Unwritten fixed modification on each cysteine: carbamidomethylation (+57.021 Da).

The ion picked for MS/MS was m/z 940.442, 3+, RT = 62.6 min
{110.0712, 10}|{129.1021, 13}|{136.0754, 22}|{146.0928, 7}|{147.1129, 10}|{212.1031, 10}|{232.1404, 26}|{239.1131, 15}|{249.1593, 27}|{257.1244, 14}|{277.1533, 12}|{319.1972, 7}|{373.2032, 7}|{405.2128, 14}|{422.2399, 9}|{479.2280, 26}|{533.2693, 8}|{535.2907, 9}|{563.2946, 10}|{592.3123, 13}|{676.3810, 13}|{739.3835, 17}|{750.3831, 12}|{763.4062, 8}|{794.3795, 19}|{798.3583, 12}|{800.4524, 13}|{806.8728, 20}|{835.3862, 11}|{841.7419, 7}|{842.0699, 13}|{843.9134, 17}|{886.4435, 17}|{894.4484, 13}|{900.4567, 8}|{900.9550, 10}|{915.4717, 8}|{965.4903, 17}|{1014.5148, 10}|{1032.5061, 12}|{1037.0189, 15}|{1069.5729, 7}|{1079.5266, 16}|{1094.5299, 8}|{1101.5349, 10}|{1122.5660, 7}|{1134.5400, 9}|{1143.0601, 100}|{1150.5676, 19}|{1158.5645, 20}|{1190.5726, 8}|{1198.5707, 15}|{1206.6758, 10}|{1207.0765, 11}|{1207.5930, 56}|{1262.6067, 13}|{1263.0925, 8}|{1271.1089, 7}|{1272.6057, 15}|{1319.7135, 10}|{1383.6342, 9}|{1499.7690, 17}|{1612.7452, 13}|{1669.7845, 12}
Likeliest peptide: HTGPGILSMANAGPNT(+27.99)NGSQFFICTAK, 85%
Elemental formula: C121H187N35O39S2 | Matched intensity: 52% | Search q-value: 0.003 | Neutral mass: 2818.304 Da | Residues the ladder does not order: H1-T2, P4-I6, P14-T16, T25-A26
Labelled peaks: immonium H (110.0712); y1-H2O (129.1021); y1 (147.1129); int(PN) (212.1031); b2 (239.1131); int(ANA) (257.1244); y3 (319.1972); b8-H2O(2+) (373.2032); y4 (479.2280); b6 (563.2946); y5 (592.3123); b7 (676.3810); y6 (739.3835); b8 (763.4062); y14-NH3(2+) (798.3583); y14(2+) (806.8728); y15(2+) (835.3862); y24(3+) (842.0699); y7 (886.4435); b9 (894.4484); b10 (965.4903); y8 (1014.5148); b11 (1079.5266); y9 (1101.5349); a12 (1122.5660); b12 (1150.5676); y10 (1158.5645); b13-NH3 (1190.5726); b13 (1207.5930); y24(2+) (1262.6067); y11 (1272.6057); y12-H2O (1383.6342); y14 (1612.7452); y15 (1669.7845)

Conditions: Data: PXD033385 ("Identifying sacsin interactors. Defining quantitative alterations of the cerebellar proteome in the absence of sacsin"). The study covers Homo sapiens and Mus musculus. Sample details: strain: C57BL/6; material: cerebellum; genotype: wild type; extract: whole tissue lysate (8 M urea); method: Orbitrap Exploris 480. The peptides come from proteins digested with trypsin. Fragmentation was carried out by HCD.